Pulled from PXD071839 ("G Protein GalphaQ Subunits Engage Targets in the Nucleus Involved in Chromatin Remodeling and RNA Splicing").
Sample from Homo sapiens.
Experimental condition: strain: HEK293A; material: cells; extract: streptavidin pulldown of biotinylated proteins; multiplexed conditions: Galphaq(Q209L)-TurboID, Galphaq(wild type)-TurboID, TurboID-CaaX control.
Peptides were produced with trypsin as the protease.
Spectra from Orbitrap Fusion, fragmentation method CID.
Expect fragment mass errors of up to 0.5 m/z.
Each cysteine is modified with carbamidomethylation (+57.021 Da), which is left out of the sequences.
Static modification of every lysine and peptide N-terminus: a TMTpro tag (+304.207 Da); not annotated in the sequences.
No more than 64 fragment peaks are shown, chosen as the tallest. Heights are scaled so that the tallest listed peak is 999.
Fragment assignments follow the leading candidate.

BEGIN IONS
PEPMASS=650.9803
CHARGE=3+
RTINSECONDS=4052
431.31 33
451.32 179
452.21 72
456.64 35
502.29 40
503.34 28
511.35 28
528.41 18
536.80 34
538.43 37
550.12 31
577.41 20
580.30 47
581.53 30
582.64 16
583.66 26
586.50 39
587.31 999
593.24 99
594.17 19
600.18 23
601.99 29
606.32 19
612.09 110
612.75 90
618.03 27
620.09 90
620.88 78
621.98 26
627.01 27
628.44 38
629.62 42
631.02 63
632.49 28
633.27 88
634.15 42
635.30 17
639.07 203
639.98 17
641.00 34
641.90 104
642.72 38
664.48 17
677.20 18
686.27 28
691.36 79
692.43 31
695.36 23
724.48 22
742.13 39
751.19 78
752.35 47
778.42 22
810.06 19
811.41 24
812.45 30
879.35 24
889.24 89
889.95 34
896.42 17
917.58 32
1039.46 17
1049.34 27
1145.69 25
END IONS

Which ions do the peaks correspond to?
451.32 (y1 +K), 580.30 (y2 +E), 695.36 (y3 +D), 536.80 (y6 2+ +CCG), 587.31 (y7 2+ +T), 691.36 (b4), 778.42 (b5 +S), 879.35 (b6 +T), 1039.46 (b7 +C), 600.18 (b8 2+ +C), 686.27 (b10 2+ +GD), 692.43 (b4 isotope)

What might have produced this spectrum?
M(ox)PAASTCCGDEK, 0.99

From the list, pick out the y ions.
y1, y2, y3, y6 and y7.

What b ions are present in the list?
b4, b5, b6, b7, b8 and b10.

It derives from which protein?
Protein transport protein Sec16A (SEC16A, O15027), residues 1686 to 1697.